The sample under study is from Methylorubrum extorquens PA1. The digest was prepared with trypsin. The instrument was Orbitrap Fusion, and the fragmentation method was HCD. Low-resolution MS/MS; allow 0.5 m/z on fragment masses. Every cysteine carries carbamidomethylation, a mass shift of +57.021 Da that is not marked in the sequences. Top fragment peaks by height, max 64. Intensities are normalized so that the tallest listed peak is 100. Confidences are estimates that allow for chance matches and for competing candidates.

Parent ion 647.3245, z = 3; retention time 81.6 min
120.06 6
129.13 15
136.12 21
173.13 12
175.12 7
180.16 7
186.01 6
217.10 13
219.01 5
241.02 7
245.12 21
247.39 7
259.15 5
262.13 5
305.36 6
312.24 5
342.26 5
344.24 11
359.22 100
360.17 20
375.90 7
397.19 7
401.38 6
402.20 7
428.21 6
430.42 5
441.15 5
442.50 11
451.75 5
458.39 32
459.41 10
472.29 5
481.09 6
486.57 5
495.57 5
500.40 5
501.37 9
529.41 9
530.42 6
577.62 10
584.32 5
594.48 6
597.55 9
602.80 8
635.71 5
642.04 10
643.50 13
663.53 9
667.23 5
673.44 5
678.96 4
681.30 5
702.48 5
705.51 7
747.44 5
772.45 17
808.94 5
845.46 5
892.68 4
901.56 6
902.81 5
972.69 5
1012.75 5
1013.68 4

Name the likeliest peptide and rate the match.
* GVPFVFATGYEENAVPSR [almost certain, 99%]

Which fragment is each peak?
{"120.06": "imm F", "129.13": "a2", "136.12": "imm Y", "175.12": "y1", "245.12": "y2-NH3", "262.13": "y2", "342.26": "y3-NH3", "359.22": "y3", "360.17": "y3 isotope", "401.38": "b4", "458.39": "y4", "459.41": "y4 isotope", "500.40": "b5", "529.41": "y5", "643.50": "y6", "772.45": "y7", "892.68": "y16++", "901.56": "y8"}

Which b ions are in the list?
b4 and b5.

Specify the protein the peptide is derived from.
Response regulator (BK022_14300, A0A1S1P890), residues 82 to 99.

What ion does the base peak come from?
m/z 359.22 is labelled y3, which refers to the last 3 residues (PSR), charge 1+.

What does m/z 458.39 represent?
You are looking at y4 at m/z 458.39, which corresponds to the last 4 residues (VPSR), charge 1+.